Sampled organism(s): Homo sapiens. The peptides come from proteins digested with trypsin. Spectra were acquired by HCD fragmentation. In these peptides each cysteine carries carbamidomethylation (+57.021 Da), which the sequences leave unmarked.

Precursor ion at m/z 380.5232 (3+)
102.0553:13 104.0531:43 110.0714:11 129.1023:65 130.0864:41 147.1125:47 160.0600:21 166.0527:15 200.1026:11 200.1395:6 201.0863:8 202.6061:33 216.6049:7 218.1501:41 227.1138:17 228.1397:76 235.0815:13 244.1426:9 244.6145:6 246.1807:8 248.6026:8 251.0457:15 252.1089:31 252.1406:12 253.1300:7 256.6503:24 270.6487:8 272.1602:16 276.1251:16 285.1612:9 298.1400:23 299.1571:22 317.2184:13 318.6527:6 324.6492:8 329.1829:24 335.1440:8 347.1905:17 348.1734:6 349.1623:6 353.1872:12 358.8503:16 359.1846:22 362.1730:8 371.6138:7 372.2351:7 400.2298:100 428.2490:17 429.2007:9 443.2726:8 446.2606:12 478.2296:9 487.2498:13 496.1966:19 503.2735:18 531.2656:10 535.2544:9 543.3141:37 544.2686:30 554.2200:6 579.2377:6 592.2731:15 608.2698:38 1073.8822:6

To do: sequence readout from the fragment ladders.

In neutral form, the 3+ precursor at m/z 380.5232 has a mass of 1138.548 Da.

Reading from the C-terminal end, the y series starts at water plus a proton (19.018):
y1 147.1125: +128.0947 = K
y2 246.1807: +99.0682 = V
y3 317.2184: +71.0377 = A
y4 446.2606: +129.0422 = E
y5 543.3141: +97.0535 = P
Subtract the last y ion from the whole peptide (MH+): 596.24 = an unresolved gap

The b series goes from the N-terminus, and its starting value is a proton (1.007):
b2 252.1089: +251.1016 = possibly H + N
b3 349.1623: +97.0534 = P
b4 496.1966: +147.0343 = M(+15.99)

Across the two ladders, b 496.1966 to the complement of y 543.3141: 101.05 = T

Reading, N- to C-terminus: [251.1016]PM(ox)TPEAVK (unresolved stretches are given as masses).

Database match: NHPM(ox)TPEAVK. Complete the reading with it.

251.1016: NH, 251.102 by calculation
Whole peptide: calculated 1138.544 Da, measured 1138.548.

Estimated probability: 99%
Matched peaks: 102.0553 imm(E) | 104.0531 imm(M) | 110.0714 imm(H) | 129.1023 y1-H2O | 130.0864 y1-NH3 | 147.1125 y1 | 235.0815 b2-NH3 | 246.1807 y2 | 248.6026 b4++ | 252.1089 b2 | 272.1602 y5++ | 298.1400 int(PEA) | 317.2184 y3 | 349.1623 b3 | 428.2490 y4-H2O | 446.2606 y4 | 496.1966 b4 | 543.3141 y5 | 579.2377 b5-H2O